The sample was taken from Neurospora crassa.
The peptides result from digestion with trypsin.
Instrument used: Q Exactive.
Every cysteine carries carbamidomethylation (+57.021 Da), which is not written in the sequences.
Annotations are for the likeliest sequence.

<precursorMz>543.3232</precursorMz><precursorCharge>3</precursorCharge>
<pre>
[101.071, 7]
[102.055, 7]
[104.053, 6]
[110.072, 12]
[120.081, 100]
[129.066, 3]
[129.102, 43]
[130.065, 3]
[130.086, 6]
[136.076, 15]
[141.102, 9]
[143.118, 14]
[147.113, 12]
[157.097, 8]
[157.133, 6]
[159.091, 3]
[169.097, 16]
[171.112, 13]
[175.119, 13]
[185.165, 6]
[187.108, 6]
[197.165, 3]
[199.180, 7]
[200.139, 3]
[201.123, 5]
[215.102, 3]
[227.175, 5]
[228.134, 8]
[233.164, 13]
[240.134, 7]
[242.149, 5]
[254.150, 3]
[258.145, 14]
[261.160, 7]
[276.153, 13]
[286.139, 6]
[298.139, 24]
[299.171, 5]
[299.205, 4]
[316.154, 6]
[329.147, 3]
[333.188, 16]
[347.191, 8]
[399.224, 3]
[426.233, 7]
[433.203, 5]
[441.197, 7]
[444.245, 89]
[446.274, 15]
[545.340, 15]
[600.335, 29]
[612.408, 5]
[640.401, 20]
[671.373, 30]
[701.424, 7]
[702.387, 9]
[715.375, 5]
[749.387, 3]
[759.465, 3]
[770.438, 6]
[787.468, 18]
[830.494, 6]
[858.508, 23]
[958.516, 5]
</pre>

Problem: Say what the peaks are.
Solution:
147.113: y1 +K
276.153: y2 +E
347.191: y3 +A
444.245: y4 +P
600.335: y6 +GV
671.373: y7 +A
770.438: y8 +V
640.401: b6
787.468: b7 +F
858.508: b8 +A
129.102: y1-H2O
130.086: y1-NH3
258.145: y2-H2O
426.233: y4-H2O
612.408: a6
101.071: internal-AG-CO
129.066: internal-AG
141.102: internal-PA-CO
143.118: internal-GL-CO
157.097: internal-GV
169.097: internal-PA
171.112: internal-GL
199.180: internal-IL-CO
227.175: internal-IL
228.134: internal-VAG
233.164: internal-LF-CO
242.149: internal-AVA
254.150: internal-GVP
261.160: internal-LF
286.139: internal-LDG
298.139: internal-PAE
299.171: internal-AVAG
399.224: internal-ILDG
102.055: Imm-E
120.081: Imm-F

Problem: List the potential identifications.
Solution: KILDGLFAVAGVPAEK
ID confidence: highly likely

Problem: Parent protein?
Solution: Histidine--tRNA ligase, mitochondrial (NCU06914, Q7S3D9), residues 245 to 260.

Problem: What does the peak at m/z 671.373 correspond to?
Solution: You are looking at y7 at m/z 671.373, which corresponds to the last 7 residues (AGVPAEK), charge 1+.

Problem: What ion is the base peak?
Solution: At m/z 120.081: Imm-F, corresponding to the immonium ion of phenylalanine.

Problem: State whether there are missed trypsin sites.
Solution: n = 1; after K1.